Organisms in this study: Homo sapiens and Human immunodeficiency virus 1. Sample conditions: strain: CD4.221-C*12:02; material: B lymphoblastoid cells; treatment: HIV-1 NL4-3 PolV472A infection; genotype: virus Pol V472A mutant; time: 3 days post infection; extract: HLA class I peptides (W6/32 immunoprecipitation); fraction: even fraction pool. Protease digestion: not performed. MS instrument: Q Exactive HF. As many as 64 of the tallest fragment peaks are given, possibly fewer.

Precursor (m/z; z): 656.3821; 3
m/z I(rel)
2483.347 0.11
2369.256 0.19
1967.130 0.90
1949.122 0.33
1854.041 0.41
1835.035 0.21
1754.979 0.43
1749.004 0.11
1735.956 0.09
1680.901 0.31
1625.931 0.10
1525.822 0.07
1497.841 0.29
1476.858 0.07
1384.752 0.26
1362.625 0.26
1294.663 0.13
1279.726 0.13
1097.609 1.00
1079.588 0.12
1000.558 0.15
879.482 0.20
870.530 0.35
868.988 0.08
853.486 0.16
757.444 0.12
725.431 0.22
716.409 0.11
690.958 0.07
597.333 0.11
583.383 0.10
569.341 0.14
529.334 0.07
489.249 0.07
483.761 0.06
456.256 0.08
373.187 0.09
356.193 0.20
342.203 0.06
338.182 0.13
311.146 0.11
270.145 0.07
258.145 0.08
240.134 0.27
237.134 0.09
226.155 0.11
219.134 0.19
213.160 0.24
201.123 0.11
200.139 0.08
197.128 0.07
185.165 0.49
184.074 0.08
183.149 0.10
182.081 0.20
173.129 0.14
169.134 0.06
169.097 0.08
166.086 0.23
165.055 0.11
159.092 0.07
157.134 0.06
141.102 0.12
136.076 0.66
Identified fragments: 219.134 [y(2) +SI], 356.193 [y(3) +H], 597.333 [y(5) +IQ], 725.431 [y(6) +K], 853.486 [y(7) +Q], 1000.558 [y(8) +F], 1097.609 [y(9) +P], 1384.752 [y(12) +SSL], 1497.841 [y(13) +L], 1625.931 [y(14) +K], 1754.979 [y(15) +E], 1854.041 [y(16) +V], 213.160 [b(2) +IV], 342.203 [b(3) +E], 583.383 [b(5) +KL], 757.444 [b(7) +SS], 870.530 [b(8) +L], 1749.004 [b(15)], 201.123 [y(2)-H2O], 338.182 [y(3)-H2O], 1279.726 [y(11)-H2O], 868.988 [y(15)-H2O++], 185.165 [a(2)], 1967.130 [prec], 240.134 [internal-EK-H2O], 258.145 [internal-EK], 373.187 [internal-PFQ]
Top candidate: IVEKLSSLPFQKIQHSI
Est. probability: 0.99
Modified residues: none
Chemical formula: C91H151N23O25
Matched intensity: 57%
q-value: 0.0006
Organism: Homo sapiens
Neutral mass: 1966.124 Da
Order taken from the database: I13-Q14, S16-I17